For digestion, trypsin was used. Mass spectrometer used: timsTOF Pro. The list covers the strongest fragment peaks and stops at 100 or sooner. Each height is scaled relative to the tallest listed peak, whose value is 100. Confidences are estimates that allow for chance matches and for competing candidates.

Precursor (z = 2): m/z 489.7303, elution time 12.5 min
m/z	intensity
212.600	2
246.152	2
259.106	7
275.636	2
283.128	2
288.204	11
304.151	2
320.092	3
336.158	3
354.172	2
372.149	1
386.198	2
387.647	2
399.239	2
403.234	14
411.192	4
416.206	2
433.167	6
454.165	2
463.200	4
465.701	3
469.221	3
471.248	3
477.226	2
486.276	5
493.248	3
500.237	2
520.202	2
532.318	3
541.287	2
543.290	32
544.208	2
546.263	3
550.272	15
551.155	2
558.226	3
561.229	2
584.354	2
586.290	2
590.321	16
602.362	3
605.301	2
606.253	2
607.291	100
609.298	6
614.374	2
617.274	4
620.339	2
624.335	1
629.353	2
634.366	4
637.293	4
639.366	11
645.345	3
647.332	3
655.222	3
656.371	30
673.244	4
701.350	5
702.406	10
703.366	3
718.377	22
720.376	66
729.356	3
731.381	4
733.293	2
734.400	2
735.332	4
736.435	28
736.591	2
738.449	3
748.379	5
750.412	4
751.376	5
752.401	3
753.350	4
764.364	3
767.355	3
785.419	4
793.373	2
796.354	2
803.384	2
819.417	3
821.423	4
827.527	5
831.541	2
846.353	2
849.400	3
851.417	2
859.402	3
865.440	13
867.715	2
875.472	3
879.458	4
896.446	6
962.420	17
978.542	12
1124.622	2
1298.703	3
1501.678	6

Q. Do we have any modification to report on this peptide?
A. Yes, the following: oxidation on M5.

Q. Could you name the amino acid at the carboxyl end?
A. Arginine, i.e. R.

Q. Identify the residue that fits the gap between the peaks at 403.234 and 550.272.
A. Gap of 147.038 observed, consistent with residue mass 147.035 for methionine (M) with oxidation.

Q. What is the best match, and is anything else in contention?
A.
  EELGM(+15.99)DIR (confident, 99%)

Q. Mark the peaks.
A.
m/z 288.204: y2
m/z 403.234: y3
m/z 550.272: y4
m/z 275.636: y4(2+)
m/z 607.291: y5
m/z 304.151: y5(2+)
m/z 720.376: y6
m/z 849.400: y7
m/z 386.198: y3-NH3
m/z 543.290: y5-CH4SO
m/z 785.419: y7-CH4SO
m/z 416.206: y7-H2O(2+)
m/z 354.172: b3-H2O
m/z 411.192: b4-H2O
m/z 558.226: b5-H2O
m/z 673.244: b6-H2O
m/z 320.092: int. GM(+15.99)D

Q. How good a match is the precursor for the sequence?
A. Using the theoretical m/z of 489.7317, one obtains an error of -2.8 ppm.

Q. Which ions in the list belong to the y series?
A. y2, y3, y4, y5, y6 and y7.

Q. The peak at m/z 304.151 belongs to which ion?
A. The ion y5(2+) gives the peak at m/z 304.151; it corresponds to the last 5 residues (GMDIR), charge 2+.